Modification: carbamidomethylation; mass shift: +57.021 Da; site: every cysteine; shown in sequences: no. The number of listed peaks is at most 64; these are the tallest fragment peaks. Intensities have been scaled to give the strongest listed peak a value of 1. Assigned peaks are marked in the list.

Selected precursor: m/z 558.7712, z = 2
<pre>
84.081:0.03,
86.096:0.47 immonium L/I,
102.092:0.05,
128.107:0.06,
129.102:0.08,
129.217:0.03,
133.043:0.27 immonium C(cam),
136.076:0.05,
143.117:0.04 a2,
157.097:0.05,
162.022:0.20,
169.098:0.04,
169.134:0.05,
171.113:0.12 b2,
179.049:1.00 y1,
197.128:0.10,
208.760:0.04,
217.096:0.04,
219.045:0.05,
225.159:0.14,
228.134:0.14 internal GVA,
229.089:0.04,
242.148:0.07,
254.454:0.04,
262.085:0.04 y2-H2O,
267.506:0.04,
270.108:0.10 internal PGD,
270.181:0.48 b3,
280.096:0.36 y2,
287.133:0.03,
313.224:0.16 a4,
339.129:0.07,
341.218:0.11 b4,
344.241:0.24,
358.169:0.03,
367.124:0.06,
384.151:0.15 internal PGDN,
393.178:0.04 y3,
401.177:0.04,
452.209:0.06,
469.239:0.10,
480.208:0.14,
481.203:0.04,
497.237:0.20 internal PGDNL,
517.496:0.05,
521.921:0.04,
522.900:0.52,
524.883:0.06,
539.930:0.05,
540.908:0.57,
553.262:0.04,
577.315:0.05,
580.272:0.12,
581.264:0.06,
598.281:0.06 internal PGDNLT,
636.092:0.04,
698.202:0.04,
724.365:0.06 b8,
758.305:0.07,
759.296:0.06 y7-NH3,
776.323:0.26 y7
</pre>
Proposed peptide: LGVAPGDNLTC
Est. probability: 99%
Modified residues: only the fixed ones
Molecular formula: C46H77N13O17S
Precursor mass error: -0.2 ppm
Cleavages seen: 6 of 10
Observed mass: 1115.528 Da

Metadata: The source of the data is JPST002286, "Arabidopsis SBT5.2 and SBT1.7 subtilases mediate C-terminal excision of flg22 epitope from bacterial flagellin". Sample details: organism: Arabidopsis thaliana; strain: Columbia; material: native 2D gel piece of submerged culture medium; genotype: wild type; medium: B5 liquid medium with 1% sucrose; extract: in-gel Lys-C/trypsin digest. Protein digestion was performed with trypsin. Instrument: Q Exactive (fragmentation by HCD).